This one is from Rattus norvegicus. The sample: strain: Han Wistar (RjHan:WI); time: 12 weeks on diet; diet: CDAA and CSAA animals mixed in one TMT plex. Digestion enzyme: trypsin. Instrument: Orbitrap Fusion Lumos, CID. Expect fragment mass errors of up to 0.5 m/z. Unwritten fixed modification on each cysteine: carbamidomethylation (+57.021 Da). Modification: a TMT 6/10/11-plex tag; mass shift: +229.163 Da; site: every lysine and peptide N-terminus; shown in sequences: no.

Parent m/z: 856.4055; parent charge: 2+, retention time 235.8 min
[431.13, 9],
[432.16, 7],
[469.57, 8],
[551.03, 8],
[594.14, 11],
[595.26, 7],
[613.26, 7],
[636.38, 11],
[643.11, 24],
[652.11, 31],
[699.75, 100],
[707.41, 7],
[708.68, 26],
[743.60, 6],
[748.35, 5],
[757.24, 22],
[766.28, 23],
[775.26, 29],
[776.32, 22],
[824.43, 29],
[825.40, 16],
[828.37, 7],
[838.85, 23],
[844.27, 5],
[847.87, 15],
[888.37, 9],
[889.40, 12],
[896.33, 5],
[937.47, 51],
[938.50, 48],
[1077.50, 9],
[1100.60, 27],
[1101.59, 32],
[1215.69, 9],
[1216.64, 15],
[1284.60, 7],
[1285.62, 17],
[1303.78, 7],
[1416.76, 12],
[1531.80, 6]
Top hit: TTGFGMIYDSLDY, 0.99
Molecular formula: C75[13C]4H115N14[15N]O25S
Calculated monoisotopic mass: 1710.8014 Da
Intensity explained: 31%
Bond coverage: 5 of 12
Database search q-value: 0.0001
Peptide ends: one end was not made by the enzyme
Order not shown by the fragments: T1-F4, G5-M6, S10-Y13
Labelled peaks: [(636.38, "b4"), (757.24, "y6-H2O"), (775.26, "y6"), (824.43, "b6"), (825.40, "b6 iso1"), (888.37, "y7"), (937.47, "b7"), (1100.60, "b8"), (1215.69, "b9"), (1284.60, "b10-H2O"), (1285.62, "b10-NH3")]